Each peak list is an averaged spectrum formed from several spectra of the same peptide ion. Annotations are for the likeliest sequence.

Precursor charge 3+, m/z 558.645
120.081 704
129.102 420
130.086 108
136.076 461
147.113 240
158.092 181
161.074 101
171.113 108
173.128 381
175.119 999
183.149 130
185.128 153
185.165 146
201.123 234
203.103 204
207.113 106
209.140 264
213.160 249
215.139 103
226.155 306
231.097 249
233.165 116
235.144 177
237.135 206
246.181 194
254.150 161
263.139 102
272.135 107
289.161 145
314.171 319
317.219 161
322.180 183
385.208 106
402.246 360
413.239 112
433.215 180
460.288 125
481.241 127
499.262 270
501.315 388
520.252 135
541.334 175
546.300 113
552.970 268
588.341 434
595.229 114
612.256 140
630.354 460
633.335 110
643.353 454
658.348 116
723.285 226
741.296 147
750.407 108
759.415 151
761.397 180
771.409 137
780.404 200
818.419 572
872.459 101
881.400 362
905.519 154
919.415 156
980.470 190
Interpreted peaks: 175.12 y1; 120.08 b2-NH3^2+; 588.34 y5; 499.26 b4; 552.97 precursor-NH3^3+; 158.09 y1-NH3; 905.52 y8; 759.42 y13^2+; 460.29 y4; 658.35 b11^2+; 750.41 b13^2+; 385.21 b6^2+
Call: RVNENRGFLQTLAR, very strong
Modified residues: none | Matched intensity: 25% | Backbone bonds with an ion: 7 of 13 | From protein: Valine--tRNA ligase (valS, P07118) | Order not shown by the fragments: V2-E4, N5-R6, G7-L9, L12-A13

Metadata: Material from Escherichia coli was analysed. Fragmentation technique: HCD.